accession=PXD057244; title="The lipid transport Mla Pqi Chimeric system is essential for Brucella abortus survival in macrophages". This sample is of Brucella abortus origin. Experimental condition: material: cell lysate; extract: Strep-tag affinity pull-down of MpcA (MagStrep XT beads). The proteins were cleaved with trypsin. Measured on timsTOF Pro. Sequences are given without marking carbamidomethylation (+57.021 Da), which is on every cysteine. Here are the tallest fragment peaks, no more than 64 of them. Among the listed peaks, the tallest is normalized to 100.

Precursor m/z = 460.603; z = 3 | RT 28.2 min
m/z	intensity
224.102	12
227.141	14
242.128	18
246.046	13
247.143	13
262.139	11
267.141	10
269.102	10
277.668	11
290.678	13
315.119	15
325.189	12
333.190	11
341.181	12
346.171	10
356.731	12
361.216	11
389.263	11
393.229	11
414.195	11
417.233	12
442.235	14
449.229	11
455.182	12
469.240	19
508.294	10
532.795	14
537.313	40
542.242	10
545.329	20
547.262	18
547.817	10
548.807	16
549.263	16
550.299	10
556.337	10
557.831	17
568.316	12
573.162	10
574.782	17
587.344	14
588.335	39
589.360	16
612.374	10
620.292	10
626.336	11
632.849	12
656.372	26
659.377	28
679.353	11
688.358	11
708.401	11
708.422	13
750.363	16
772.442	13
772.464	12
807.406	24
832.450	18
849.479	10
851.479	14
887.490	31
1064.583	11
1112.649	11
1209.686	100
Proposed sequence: VAPPKDVQALVDK
Conf.: firm
Not ruled out: none
Formula: C62H106N16O19 | Calculated monoisotopic mass: 1378.7820 Da | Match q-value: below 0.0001 | Protein's organism: Brucella abortus | Neutral mass: 1378.787 Da
Assignments: 262.14 = y2 +DK, 545.33 = y5 +ALV, 772.46 = y7 +VQ, 887.49 = y8 +D, 508.29 = y9++ +K, 1112.65 = y10 +P, 1209.69 = y11 +P, 656.37 = y6-NH3, 547.82 = y10-H2O++, 341.18 = int PKD